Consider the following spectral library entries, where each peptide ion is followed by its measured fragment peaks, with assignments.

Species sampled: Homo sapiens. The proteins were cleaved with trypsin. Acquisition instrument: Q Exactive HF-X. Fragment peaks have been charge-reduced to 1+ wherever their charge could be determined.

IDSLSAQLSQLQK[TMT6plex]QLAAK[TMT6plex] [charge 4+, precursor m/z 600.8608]
101.071:271 = immonium Q
110.072:152
120.081:212
136.076:120
141.103:341
159.077:66
169.098:587
173.129:220
175.119:140
183.113:150
183.150:100
197.129:80
200.104:91
201.124:341 = a2+
214.156:72
216.098:109
229.119:259 = b2+
230.171:1000 = tag ion
242.150:82
248.181:303
268.166:98
270.146:107
287.136:121 = int. SAQ
298.141:216 = b3-H2O+
313.245:81
316.151:181 = b3+
329.183:63 = int. QLS
330.271:69
376.277:611 = y1+
385.173:89
386.261:80
438.202:78
447.314:475 = y2+
456.210:72
486.326:174
488.268:184
489.361:295
518.352:606 = y3+
573.358:144
583.359:71
604.388:197
614.391:71 = y7-NH3++
631.436:182 = y4+
689.366:133
727.469:83 = int. QLQK[TMT6plex]
732.447:171
759.495:89 = y5+
788.437:101
859.476:68
956.527:146
1116.754:314 = y6+
1244.812:312 = y7+
1276.726:305
1317.820:86
1357.897:267 = y8+
1428.838:68
1468.930:73 = y9-NH3+
1485.956:132 = y9+
1533.894:272
1572.989:214 = y10+
1632.962:168
1687.081:63
1704.001:111
1801.068:444
Match confidence: 99%

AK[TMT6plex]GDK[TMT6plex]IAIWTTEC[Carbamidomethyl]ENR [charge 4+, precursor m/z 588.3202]
102.055:75 = immonium E
110.072:194
112.087:60 = immonium R-NH3
120.081:116
132.081:109
133.043:64 = immonium C(cam)
136.076:61
141.103:74
157.134:132 = int. IA-CO
158.093:76 = y1-NH3+
159.092:735 = immonium W
170.061:90
173.150:64
175.119:327 = y1+
185.093:77 = int. TT-H2O
185.129:50 = int. IA
203.103:85 = int. TT
214.202:76
230.171:695 = tag ion
248.181:108
272.136:108 = y2-NH3+
289.163:272 = y2+
290.081:74 = int. EC[Carbamidomethyl]
359.214:52
376.277:500
418.206:73 = y3+
458.282:82
473.330:76
489.361:63
556.793:59
561.209:53 = y4-NH3+
578.236:333 = y4+
675.396:54
689.267:65 = y5-H2O+
707.279:242 = y5+
808.327:445 = y6+
830.516:1000
847.542:335
909.375:467 = y7+
958.611:744 = b5+
1014.626:53
1018.612:96
1026.672:113
1029.647:107
1043.700:368 = a6+
1053.685:484 = b6-H2O+
1071.696:429 = b6+
1095.455:243 = y8+
1099.667:80
1114.737:371 = a7+
1142.733:794 = b7+
1156.782:76
1175.739:787
1199.761:71
1212.754:56
1225.763:56
1227.822:417 = a8+
1243.782:88
1255.818:230 = b8+
1283.790:102
1300.817:74
1368.881:101
1413.901:193
1591.998:73
Match confidence: 99%